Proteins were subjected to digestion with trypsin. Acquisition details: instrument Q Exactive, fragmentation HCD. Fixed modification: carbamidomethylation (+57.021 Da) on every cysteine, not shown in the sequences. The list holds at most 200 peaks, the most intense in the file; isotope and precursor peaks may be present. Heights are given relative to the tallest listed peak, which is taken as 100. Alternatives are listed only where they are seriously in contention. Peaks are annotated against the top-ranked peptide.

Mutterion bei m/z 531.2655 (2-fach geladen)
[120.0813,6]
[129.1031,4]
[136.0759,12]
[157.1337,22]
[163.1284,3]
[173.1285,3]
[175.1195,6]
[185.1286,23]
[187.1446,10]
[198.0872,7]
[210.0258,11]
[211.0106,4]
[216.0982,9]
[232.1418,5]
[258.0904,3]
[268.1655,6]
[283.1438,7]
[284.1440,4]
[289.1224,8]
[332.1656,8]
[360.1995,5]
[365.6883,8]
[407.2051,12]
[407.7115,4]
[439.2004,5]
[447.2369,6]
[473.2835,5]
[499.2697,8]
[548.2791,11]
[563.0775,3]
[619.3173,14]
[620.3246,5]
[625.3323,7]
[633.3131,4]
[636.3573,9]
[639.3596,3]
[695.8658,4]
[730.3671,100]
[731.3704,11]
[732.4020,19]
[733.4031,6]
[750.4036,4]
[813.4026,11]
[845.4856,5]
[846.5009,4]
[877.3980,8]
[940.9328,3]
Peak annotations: a2 (157.1337), y1 (175.1195), b2 (185.1286), y2 (232.1418), int(PC) (258.0904), b3-CH4SO (268.1655), b3 (332.1656), y3 (360.1995), y6++ (365.6883), y7-CH4SO++ (407.2051), y7++ (439.2004), y4 (473.2835), precursor-CH4SO++ (499.2697), y5 (633.3131), y6 (730.3671), y6 iso1 (731.3704), y7-CH4SO (813.4026), y7 (877.3980)
Best match: AIM[+15.9949]PCIQGR (0.99)
Elemental formula: C43H76N14O13S2
Calculated mass: 1060.5158 Da
Neutral mass: 1060.516 Da
Stretches of unproven order: A1-I2
Likely interfering peptide: NTILATGGTGR, charge 2, m/z 530.79; its peaks: b2 (216.0982), y6 (548.2791), y7 (619.3173), y8 (732.4020), y9 (845.4856)